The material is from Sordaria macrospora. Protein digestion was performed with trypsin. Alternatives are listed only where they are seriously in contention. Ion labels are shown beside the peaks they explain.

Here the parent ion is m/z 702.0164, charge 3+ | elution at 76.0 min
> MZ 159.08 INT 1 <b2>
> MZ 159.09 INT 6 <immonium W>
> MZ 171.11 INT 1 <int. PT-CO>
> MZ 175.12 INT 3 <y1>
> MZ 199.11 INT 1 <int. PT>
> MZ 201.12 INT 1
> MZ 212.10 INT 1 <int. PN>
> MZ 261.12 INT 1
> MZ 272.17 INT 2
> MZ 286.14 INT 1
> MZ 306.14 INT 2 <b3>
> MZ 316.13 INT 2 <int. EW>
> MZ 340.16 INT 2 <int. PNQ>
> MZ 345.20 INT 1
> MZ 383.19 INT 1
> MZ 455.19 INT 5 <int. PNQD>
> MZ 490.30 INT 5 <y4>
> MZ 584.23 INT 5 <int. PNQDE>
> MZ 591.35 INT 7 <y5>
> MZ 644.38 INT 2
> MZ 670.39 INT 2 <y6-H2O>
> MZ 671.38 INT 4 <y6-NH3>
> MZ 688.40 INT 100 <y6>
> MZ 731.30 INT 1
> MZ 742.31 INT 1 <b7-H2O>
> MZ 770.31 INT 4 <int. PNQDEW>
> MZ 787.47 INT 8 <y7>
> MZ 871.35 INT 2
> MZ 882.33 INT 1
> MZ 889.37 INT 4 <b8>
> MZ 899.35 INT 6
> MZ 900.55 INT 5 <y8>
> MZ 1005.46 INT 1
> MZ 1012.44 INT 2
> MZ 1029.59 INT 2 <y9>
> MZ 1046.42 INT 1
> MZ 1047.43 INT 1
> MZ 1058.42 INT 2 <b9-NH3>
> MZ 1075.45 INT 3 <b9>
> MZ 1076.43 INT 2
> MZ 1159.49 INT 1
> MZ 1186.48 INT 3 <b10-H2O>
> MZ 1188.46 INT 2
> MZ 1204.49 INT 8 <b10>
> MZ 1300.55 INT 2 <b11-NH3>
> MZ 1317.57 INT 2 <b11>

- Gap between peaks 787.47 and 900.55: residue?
  With a residue mass of 113.08, leucine or isoleucine (L/I) matches the gap of 113.08.

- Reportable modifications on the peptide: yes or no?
  Modifications to report: none.

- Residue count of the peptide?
  The peptide has 18 residues.

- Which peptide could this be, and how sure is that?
  - SAFPNQDEWELVPTTTIR [0.99]

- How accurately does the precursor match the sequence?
  0.0 ppm, based on a calculated m/z of 702.0164.

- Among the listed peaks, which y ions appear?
  y1, y4, y5, y6, y7, y8 and y9.

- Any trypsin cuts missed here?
  There are none.

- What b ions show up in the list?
  b2, b3, b8, b9, b10 and b11.